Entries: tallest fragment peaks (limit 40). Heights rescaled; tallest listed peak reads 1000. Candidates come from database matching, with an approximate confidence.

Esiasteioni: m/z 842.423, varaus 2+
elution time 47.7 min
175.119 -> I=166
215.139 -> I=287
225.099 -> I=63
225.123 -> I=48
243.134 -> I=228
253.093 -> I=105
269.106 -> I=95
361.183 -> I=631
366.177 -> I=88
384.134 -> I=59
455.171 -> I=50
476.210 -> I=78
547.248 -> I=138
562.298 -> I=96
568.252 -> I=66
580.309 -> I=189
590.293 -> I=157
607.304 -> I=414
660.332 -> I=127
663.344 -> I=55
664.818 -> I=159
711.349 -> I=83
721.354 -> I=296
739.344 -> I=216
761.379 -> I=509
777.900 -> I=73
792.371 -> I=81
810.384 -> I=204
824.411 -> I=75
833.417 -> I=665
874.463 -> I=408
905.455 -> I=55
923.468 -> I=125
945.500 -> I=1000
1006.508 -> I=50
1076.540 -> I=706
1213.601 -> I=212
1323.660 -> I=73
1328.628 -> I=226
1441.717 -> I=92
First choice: EILDHMAITLADGER
Probability: 99%
Mods: none
Monoisotopic mass: 1682.8298 Da
Backbone bonds with an ion: 13 of 14
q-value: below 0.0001
Measured neutral mass: 1682.831 Da
Order not fixed by the main ion series: G13-E14
Assigned peaks: 175.119 is y1, 215.139 is a2, 225.099 is DH-CO internal, 225.123 is b2-H2O, 243.134 is b2, 253.093 is DH internal, 269.106 is HM internal, 361.183 is y3, 366.177 is LDH internal, 384.134 is DHM internal, 455.171 is DHMA internal, 476.210 is y4, 547.248 is y5, 590.293 is b5-H2O, 607.304 is y11 2+, 660.332 is y6, 664.818 is y12 2+, 711.349 is a6, 721.354 is y13 2+, 739.344 is b6, 761.379 is y7, 777.900 is y14 2+, 792.371 is b7-H2O, 810.384 is b7, 833.417 is precursor-H2O 2+, 874.463 is y8, 905.455 is b8-H2O, 923.468 is b8, 945.500 is y9, 1006.508 is b9-H2O, 1076.540 is y10, 1213.601 is y11, 1323.660 is b12, 1328.628 is y12, 1441.717 is y13

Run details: The sample was sourced from Photorhabdus laumondii. The protein sample was treated with trypsin for digestion. For these measurements the instrument was Q Exactive.